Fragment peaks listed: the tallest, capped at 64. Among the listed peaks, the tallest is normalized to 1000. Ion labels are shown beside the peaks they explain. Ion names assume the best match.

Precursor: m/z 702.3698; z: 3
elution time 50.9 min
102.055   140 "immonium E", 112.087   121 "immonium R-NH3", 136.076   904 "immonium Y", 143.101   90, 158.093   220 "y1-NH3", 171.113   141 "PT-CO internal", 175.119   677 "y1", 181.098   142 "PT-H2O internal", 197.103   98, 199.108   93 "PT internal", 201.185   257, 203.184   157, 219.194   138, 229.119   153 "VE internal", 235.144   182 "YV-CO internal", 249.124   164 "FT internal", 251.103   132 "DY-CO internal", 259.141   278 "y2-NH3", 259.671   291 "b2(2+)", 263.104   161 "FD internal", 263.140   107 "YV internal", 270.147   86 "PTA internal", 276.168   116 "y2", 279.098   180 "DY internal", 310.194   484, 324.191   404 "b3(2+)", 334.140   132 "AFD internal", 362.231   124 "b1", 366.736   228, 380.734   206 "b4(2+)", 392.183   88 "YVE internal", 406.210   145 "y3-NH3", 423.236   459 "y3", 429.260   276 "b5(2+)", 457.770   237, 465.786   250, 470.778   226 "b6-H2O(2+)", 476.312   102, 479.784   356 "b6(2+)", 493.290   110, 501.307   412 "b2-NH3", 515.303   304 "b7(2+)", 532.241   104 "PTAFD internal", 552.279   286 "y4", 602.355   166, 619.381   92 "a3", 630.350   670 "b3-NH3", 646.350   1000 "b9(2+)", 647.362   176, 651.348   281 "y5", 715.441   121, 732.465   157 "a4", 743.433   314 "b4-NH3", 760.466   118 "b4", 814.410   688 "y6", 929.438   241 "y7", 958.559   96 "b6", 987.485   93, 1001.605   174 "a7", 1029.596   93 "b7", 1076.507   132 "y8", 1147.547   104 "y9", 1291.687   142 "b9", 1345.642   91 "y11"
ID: (itraq8)-GRELPTAFDYVEFTR
Probability: 0.99
PTMs: an iTRAQ 8-plex tag on the N-terminus | Precursor mass error: -1.0 ppm | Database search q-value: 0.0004 | Neutral mass: 2104.088 Da

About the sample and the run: Species sampled: Rattus rattus. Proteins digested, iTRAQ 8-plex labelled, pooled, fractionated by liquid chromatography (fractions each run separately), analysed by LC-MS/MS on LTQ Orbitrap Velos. Sample details: material: INS-1E insulinoma cells; strain: INS-1E. Proteins were digested with trypsin. The measurements used LTQ Orbitrap Velos as the mass spectrometer and HCD for fragmentation.